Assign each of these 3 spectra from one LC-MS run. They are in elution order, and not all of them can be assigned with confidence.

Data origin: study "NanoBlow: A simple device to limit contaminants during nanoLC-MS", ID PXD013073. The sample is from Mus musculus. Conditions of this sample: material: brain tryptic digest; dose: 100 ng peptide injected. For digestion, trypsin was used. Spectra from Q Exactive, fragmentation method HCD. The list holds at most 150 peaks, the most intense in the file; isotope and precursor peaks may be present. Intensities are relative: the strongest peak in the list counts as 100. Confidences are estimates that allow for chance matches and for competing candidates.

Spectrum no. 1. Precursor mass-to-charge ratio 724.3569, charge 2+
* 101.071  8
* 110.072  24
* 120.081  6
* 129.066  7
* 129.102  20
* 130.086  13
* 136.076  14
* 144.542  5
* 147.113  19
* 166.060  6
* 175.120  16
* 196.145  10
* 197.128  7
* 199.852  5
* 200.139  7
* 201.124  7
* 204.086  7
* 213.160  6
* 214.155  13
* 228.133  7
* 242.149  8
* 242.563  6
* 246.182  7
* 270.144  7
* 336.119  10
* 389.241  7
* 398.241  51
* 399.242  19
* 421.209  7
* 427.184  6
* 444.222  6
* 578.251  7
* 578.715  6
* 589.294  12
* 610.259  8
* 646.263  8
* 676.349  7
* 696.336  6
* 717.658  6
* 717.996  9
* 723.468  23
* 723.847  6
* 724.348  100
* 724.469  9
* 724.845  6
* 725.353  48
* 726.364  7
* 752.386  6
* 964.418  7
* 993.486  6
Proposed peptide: unknown

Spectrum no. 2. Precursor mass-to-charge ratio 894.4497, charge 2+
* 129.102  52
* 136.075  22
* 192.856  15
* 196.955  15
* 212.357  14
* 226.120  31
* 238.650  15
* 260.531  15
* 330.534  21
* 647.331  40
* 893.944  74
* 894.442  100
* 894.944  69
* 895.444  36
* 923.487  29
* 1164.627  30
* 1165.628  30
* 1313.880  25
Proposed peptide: KLSSTLSDGDHKEENK
Confidence in the match: low, 60%
Could also be: something else [low, 40%]
Peak annotations: 129.102 = y1-H2O | 647.331 = y5 | 894.442 = precursor 2+ | 894.944 = precursor 2+ M+1 | 895.444 = precursor 2+ M+2

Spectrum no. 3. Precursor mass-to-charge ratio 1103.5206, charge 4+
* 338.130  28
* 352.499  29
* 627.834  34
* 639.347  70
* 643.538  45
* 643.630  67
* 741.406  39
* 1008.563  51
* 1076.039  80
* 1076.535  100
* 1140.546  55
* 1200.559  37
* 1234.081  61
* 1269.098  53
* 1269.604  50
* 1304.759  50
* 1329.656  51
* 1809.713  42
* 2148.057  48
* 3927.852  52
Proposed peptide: no confident match